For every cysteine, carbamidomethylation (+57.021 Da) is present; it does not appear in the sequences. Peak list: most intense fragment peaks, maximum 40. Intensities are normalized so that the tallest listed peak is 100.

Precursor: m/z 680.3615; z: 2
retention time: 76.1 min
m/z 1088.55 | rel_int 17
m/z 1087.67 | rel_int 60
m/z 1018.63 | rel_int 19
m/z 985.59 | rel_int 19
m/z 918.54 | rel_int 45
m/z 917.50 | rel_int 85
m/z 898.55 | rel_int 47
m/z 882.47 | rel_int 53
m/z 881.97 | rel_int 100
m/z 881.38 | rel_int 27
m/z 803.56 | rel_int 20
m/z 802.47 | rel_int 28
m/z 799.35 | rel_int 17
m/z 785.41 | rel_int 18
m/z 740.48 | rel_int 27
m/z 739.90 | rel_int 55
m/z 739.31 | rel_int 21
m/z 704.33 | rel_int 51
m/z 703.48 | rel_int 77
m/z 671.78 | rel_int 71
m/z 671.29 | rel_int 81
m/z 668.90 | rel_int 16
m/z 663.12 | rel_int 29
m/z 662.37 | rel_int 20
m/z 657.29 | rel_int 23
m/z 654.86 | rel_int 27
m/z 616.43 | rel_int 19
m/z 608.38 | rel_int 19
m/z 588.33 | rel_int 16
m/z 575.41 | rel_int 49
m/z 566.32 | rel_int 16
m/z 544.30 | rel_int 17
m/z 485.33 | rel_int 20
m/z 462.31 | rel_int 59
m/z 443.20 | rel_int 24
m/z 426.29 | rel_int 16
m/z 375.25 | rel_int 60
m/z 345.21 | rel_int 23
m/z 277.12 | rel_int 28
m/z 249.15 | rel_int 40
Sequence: SGQGLDVQLSSIR, probability 0.99
Monoisotopic mass: 1358.7154 Da; Mass error: -5.1 ppm; Share of listed intensity explained: 53%; Bond coverage: 8 of 12; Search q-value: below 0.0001; Source protein: PKZILLA-1 giant polyketide synthase (PKZILLA-1, A0AB34IYJ6); Residues the ladder does not order: S1-G2, G4-L5, S11-R13
Matched peaks:
m/z 375.25: y3
m/z 426.29: b5-NH3
m/z 443.20: b5
m/z 462.31: y4
m/z 544.30: y10 2+
m/z 575.41: y5
m/z 608.38: y11 2+
m/z 657.29: b7
m/z 671.29: p-H2O 2+
m/z 703.48: y6
m/z 785.41: b8
m/z 802.47: y7
m/z 881.38: b9-NH3
m/z 898.55: b9
m/z 917.50: y8
m/z 918.54: y8 isotope
m/z 985.59: b10
m/z 1087.67: y10
m/z 1088.55: y10 isotope

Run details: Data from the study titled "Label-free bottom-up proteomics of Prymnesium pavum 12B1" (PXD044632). Source organism: Prymnesium parvum. The sample: strain: 12B1; material: lyophilized cell pellet; extract: tryptic peptides (urea/SDS lysate). Proteins were digested with trypsin. MS2 spectra: CID, acquired on Orbitrap Fusion. The fragment scans are low resolution (about ±0.5 m/z).